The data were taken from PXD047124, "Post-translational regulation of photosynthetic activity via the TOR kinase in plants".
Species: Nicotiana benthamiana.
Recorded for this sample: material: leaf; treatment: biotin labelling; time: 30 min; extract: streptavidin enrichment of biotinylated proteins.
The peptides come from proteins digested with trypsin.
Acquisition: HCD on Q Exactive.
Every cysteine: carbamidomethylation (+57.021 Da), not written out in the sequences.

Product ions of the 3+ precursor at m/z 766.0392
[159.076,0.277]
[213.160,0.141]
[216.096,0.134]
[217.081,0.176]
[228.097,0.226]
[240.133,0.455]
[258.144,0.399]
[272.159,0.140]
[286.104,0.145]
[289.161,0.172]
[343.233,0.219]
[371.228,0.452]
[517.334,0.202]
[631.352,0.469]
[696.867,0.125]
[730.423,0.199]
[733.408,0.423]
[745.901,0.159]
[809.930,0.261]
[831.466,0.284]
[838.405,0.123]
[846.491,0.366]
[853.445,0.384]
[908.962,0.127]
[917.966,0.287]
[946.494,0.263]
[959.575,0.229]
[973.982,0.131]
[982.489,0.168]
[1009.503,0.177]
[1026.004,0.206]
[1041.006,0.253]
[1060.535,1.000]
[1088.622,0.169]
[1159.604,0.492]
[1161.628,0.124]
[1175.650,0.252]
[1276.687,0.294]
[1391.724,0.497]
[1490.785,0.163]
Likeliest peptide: ASSSEESGAVDTSELLTDLKEK [99%]
Mods: none
Calculated monoisotopic mass: 2295.0965 Da
Matched intensity: 56%
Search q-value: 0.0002
Residues the ladder does not order: A1-S2, G8-A9, T17-D18, L19-K22
Assigned peaks:
[159.076,0.277] "b2"
[213.160,0.141] "?"
[216.096,0.134] "internal SGA"
[217.081,0.176] "internal SE"
[228.097,0.226] "b3-H2O"
[240.133,0.455] "?"
[258.144,0.399] "y2-H2O"
[272.159,0.140] "?"
[286.104,0.145] "?"
[289.161,0.172] "?"
[343.233,0.219] "?"
[371.228,0.452] "internal LKE"
[517.334,0.202] "y4"
[631.352,0.469] "?"
[696.867,0.125] "?"
[730.423,0.199] "?"
[733.408,0.423] "y6"
[745.901,0.159] "y13^2"
[809.930,0.261] "y15^2"
[831.466,0.284] "?"
[838.405,0.123] "?"
[846.491,0.366] "y7"
[853.445,0.384] "y16^2"
[908.962,0.127] "y17-H2O^2"
[917.966,0.287] "y17^2"
[946.494,0.263] "?"
[959.575,0.229] "y8"
[973.982,0.131] "y18-NH3^2"
[982.489,0.168] "y18^2"
[1009.503,0.177] "?"
[1026.004,0.206] "y19^2"
[1041.006,0.253] "?"
[1060.535,1.000] "?"
[1088.622,0.169] "y9"
[1159.604,0.492] "?"
[1161.628,0.124] "?"
[1175.650,0.252] "y10"
[1276.687,0.294] "y11"
[1391.724,0.497] "y12"
[1490.785,0.163] "y13"